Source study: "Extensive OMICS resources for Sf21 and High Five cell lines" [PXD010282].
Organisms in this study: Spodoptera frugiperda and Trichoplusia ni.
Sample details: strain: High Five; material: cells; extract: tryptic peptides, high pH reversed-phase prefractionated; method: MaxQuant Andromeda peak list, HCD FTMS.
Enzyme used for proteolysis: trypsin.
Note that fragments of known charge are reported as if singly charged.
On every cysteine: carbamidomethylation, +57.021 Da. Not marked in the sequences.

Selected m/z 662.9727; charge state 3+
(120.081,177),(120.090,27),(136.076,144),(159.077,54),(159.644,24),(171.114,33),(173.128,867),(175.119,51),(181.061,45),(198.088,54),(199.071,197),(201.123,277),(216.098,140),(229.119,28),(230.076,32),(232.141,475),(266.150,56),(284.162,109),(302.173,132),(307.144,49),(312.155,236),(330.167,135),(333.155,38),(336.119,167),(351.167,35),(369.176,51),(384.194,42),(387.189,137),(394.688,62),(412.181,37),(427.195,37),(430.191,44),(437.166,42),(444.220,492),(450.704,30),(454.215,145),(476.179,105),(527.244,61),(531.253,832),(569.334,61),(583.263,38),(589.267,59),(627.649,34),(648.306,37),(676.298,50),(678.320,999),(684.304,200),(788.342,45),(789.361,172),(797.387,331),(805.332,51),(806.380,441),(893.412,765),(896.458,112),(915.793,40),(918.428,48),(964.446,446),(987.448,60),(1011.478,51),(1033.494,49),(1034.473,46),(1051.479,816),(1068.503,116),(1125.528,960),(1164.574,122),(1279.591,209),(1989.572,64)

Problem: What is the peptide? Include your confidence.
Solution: {"[Acetyl]-SSIGTGYDLSASQFSPDGR": 0.99}

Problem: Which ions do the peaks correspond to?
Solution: 120.081 F immonium; 136.076 Y immonium; 159.077 int(GT); 171.114 int(IG); 173.128 int(SI-28); 175.119 y1; 198.088 int(SQ-18); 199.071 b2-18; 201.123 int(SI); 216.098 int(SQ); 229.119 int(DL); 232.141 y2; 302.173 a3; 312.155 b3-18; 330.167 b3; 336.119 int(GYD); 369.176 b4-18; 387.189 b4; 394.688 y7-18^2; 427.195 y4-17; 437.166 int(TGYD); 444.220 y4; 527.244 b6-18; 531.253 y5; 678.320 y6; 789.361 y7-17; 805.332 b8-18; 806.380 y7; 893.412 y8; 918.428 b9-18; 964.446 y9; 1051.479 y10; 1164.574 y11; 1279.591 y12

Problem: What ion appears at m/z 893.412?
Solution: Identity of m/z 893.412: y8 - the last 8 residues (SQFSPDGR), charge 1+.